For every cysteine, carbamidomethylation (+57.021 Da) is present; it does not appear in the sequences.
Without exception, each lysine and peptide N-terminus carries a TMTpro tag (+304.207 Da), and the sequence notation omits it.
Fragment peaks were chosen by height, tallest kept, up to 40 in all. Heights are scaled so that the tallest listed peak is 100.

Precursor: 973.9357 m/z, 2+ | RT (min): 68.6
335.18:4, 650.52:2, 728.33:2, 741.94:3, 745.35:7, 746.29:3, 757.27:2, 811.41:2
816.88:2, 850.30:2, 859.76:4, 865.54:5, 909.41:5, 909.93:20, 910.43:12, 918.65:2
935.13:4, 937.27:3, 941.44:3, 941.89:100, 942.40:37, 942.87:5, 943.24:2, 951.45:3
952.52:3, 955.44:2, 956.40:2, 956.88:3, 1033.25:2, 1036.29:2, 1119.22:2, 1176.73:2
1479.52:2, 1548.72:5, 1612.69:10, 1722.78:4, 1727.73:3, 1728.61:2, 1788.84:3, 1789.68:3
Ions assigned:
y2	335.18
b3	728.33
b4-H2O	811.41
b11	1612.69
Peptide call: YFLTM[+15.9949]EM[+15.9949]GSTDCR (0.90)
Modified residues: oxidation on M5 and oxidation on M7
Elemental formula: C75[13C]7H128N18[15N]2O28S3
Backbone bonds with an ion: 2 of 12
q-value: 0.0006

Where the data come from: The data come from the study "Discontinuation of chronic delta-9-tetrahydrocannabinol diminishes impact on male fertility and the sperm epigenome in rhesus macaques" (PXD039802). The material is from Macaca mulatta. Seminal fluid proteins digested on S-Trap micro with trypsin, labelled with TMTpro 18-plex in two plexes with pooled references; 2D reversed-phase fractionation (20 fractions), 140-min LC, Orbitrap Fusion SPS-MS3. Experimental condition: run type: fraction series; material: seminal fluid; mixed conditions: pre-THC, moderate THC, heavy THC and post-discontinuation samples plus pooled reference. The sample was digested using trypsin. Instrument of acquisition: Orbitrap Fusion. Low-resolution MS/MS; allow 0.5 m/z on fragment masses.